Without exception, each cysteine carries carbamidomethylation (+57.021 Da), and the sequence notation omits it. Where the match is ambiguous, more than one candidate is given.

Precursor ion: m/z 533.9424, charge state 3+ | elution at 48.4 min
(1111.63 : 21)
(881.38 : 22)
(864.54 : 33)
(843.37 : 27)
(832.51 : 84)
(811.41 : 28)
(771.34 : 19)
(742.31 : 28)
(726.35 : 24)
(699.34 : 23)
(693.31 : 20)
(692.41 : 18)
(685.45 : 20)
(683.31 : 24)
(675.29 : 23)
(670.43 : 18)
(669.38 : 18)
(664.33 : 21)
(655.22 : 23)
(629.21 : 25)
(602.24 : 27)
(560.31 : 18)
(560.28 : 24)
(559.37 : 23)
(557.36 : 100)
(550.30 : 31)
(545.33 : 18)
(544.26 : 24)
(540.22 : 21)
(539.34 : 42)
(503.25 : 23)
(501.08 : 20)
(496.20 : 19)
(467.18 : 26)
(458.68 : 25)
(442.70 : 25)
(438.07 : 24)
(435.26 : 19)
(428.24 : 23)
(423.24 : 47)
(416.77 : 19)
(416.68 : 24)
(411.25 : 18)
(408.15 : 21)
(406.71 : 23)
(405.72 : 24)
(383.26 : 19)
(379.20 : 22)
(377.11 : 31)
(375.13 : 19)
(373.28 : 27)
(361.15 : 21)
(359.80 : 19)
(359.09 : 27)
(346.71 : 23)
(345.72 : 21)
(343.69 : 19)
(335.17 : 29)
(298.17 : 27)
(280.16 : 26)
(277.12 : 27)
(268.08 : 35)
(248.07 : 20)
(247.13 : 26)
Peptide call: LCSEMFFKPSLIK (medium, 75%)
Ion assignments:
(1111.63 : 21) unknown
(881.38 : 22) unknown
(864.54 : 33) unknown
(843.37 : 27) unknown
(832.51 : 84) y7+
(811.41 : 28) unknown
(771.34 : 19) unknown
(742.31 : 28) unknown
(726.35 : 24) unknown
(699.34 : 23) unknown
(693.31 : 20) unknown
(692.41 : 18) unknown
(685.45 : 20) y6+
(683.31 : 24) unknown
(675.29 : 23) unknown
(670.43 : 18) unknown
(669.38 : 18) unknown
(664.33 : 21) unknown
(655.22 : 23) unknown
(629.21 : 25) unknown
(602.24 : 27) unknown
(560.31 : 18) unknown
(560.28 : 24) unknown
(559.37 : 23) unknown
(557.36 : 100) y5+
(550.30 : 31) unknown
(545.33 : 18) unknown
(544.26 : 24) unknown
(540.22 : 21) unknown
(539.34 : 42) y5-H2O+
(503.25 : 23) unknown
(501.08 : 20) unknown
(496.20 : 19) unknown
(467.18 : 26) unknown
(458.68 : 25) unknown
(442.70 : 25) unknown
(438.07 : 24) unknown
(435.26 : 19) unknown
(428.24 : 23) unknown
(423.24 : 47) unknown
(416.77 : 19) y7++
(416.68 : 24) unknown
(411.25 : 18) unknown
(408.15 : 21) unknown
(406.71 : 23) unknown
(405.72 : 24) unknown
(383.26 : 19) unknown
(379.20 : 22) unknown
(377.11 : 31) unknown
(375.13 : 19) unknown
(373.28 : 27) y3+
(361.15 : 21) b3+
(359.80 : 19) unknown
(359.09 : 27) unknown
(346.71 : 23) unknown
(345.72 : 21) unknown
(343.69 : 19) unknown
(335.17 : 29) unknown
(298.17 : 27) unknown
(280.16 : 26) unknown
(277.12 : 27) unknown
(268.08 : 35) unknown
(248.07 : 20) unknown
(247.13 : 26) unknown

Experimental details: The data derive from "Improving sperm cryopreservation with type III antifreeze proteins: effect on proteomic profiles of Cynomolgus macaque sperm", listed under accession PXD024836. Sample conditions: organism: Macaca fascicularis; material: sperm. The proteins had been digested by trypsin. Instrument of acquisition: timsTOF Pro.